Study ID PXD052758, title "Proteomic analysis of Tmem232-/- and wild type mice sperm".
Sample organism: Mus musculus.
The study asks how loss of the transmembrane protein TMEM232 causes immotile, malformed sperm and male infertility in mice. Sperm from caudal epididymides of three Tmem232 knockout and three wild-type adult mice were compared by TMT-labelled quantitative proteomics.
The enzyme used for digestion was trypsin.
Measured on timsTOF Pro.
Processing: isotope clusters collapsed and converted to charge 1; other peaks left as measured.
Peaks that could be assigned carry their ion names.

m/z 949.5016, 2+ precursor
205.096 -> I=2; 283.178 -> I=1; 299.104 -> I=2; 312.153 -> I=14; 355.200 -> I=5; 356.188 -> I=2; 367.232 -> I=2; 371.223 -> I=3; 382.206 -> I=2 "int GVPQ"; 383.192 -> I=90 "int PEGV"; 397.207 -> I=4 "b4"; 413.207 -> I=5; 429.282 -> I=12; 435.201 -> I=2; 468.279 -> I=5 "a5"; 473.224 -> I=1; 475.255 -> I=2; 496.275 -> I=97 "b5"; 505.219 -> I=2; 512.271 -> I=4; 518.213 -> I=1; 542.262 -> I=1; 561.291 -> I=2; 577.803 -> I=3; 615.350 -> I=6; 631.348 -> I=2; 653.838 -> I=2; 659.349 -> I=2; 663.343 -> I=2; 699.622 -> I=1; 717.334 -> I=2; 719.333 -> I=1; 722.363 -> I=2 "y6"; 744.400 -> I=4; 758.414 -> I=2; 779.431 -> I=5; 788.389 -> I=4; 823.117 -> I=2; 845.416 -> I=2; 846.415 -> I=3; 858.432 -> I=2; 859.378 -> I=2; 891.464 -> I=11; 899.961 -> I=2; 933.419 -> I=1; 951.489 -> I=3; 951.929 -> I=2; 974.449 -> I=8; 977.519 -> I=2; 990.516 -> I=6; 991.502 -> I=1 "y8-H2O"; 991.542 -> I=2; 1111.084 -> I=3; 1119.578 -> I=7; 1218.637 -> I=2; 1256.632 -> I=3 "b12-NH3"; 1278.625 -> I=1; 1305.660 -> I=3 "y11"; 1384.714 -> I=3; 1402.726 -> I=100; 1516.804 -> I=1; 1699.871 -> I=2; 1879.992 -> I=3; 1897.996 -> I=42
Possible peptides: {"LPEGVPQPARMPYISDK": 0.90}
Modifications: none; Explained intensity: 40%; Cleavages seen: 4 of 16; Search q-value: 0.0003; From protein: Kelch-like protein 20 (Klhl20, Q8VCK5); Position in protein: 28-44; Organism: Mus musculus; Observed mass: 1896.989 Da; Stretches of unproven order: L1-G4, Q7-M11, P12-K17